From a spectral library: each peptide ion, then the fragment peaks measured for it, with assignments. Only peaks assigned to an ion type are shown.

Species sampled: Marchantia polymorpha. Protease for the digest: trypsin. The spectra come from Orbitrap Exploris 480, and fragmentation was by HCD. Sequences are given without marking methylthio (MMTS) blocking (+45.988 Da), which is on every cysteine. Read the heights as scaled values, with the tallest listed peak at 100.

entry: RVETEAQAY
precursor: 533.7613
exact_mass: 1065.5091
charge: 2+
productMz: [136.076, 172.108, 182.081, 183.076, 200.103, 201.087, 231.097, 234.632, 253.118, 256.176, 299.152, 308.158, 334.671, 343.677, 357.225, 363.166, 385.219, 443.223, 458.271, 468.256, 486.266, 587.314, 597.296, 598.283, 615.309, 658.351, 668.337, 669.323, 686.346, 786.409, 796.393, 797.379, 814.404, 857.446, 868.414, 885.441]
rel: [47.12, 2.43, 100.00, 3.10, 14.45, 2.25, 1.89, 1.49, 33.45, 1.71, 7.64, 6.84, 1.96, 11.32, 1.16, 3.78, 9.35, 3.20, 1.40, 5.80, 9.21, 10.25, 2.76, 3.21, 99.41, 16.14, 4.21, 2.95, 68.90, 43.48, 1.73, 5.89, 81.40, 40.70, 5.79, 19.89]
ann: ["Y immonium", "int(AQ-CO)", "y1+", "int(EA-H2O)", "int(AQ)", "int(EA)", "int(ET)", "b4-H2O++", "y2+", "b2+", "b5-H2O++", "b5++", "b6-H2O++", "b6++", "a3+", "y3-H2O+", "b3+", "b8++", "a4+", "b4-H2O+", "b4+", "a5+", "b5-H2O+", "b5-NH3+", "b5+", "a6+", "b6-H2O+", "b6-NH3+", "b6+", "a7+", "b7-H2O+", "b7-NH3+", "b7+", "a8+", "b8-NH3+", "b8+"]
P(correct): 0.99

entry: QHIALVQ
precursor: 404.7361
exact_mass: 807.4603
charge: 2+
productMz: [130.050, 147.076, 157.133, 185.128, 223.155, 228.134, 229.118, 246.144, 248.114, 249.098, 251.150, 266.124, 298.213, 322.187, 361.198, 362.181, 379.208, 422.250, 432.234, 433.218, 435.271, 450.245, 535.334, 545.318, 546.302, 563.329, 634.407, 662.398]
rel: [83.25, 100.00, 1.61, 2.73, 2.81, 1.43, 2.07, 8.41, 11.83, 24.89, 4.21, 17.82, 1.60, 2.73, 5.18, 12.83, 19.36, 1.20, 15.89, 30.20, 3.51, 22.03, 7.99, 11.99, 5.42, 22.45, 2.24, 3.63]
ann: ["y1-NH3+", "y1+", "int(IA-CO)", "int(IA)", "int(HI-CO)", "y2-H2O+", "y2-NH3+", "y2+", "b2-H2O+", "b2-NH3+", "int(HI)", "b2+", "int(IAL)", "int(HIA)", "b3-H2O+", "b3-NH3+", "b3+", "a4+", "b4-H2O+", "b4-NH3+", "int(HIAL)", "b4+", "a5+", "b5-H2O+", "b5-NH3+", "b5+", "a6+", "b6+"]
P(correct): 0.98

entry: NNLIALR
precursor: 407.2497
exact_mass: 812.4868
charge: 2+
productMz: [157.133, 158.092, 175.119, 185.128, 199.180, 200.139, 201.098, 212.066, 227.175, 228.134, 229.093, 271.177, 288.203, 298.212, 325.151, 341.229, 342.176, 342.214, 359.239, 455.299, 472.323, 585.407, 682.425, 699.452]
rel: [7.26, 6.70, 41.53, 9.58, 3.70, 7.79, 6.32, 25.51, 2.15, 3.17, 46.31, 12.22, 11.54, 5.89, 9.14, 2.42, 11.35, 12.40, 97.56, 3.89, 100.00, 51.37, 8.43, 9.80]
ann: ["int(IA-CO)", "y1-NH3+", "y1+", "int(IA)", "int(LI-CO)", "int(NL-CO)", "a2+", "b2-NH3+", "int(LI)", "int(NL)", "b2+", "y2-NH3+", "y2+", "int(LIA)", "b3-NH3+", "y3-H2O+", "b3+", "y3-NH3+", "y3+", "y4-NH3+", "y4+", "y5+", "y6-NH3+", "y6+"]
P(correct): 0.99